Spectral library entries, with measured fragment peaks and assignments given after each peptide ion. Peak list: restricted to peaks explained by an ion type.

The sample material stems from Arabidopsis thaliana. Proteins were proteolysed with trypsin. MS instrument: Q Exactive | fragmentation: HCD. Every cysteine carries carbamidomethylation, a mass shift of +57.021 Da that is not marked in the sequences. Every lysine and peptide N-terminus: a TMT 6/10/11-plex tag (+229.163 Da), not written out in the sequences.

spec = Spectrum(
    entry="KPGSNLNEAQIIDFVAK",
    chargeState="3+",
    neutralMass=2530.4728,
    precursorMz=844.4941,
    peakList=[(120.080, 13, "imm F"), (200.102, 9, "AQ internal"), (230.169, 100, "intact tag"), (376.274, 49, "y1"), (447.311, 73, "y2"), (471.790, 23, "b5++"), (528.331, 15, "b6++"), (546.378, 27, "y3"), (585.352, 35, "b7++"), (587.426, 46, "b1"), (649.874, 61, "b8++"), (650.375, 73, "b8++ iso1"), (676.885, 9, "b9-NH3++"), (685.394, 43, "b9++"), (685.893, 63, "b9++ iso1"), (693.448, 42, "y4"), (749.423, 58, "b10++"), (749.923, 94, "b10++ iso1"), (805.961, 9, "b11++"), (806.470, 16, "b11++ iso1"), (808.472, 53, "y5"), (921.556, 38, "y6"), (942.575, 7, "b5"), (1034.643, 12, "y7"), (1145.676, 6, "y8-NH3")]
)
ID confidence: 99%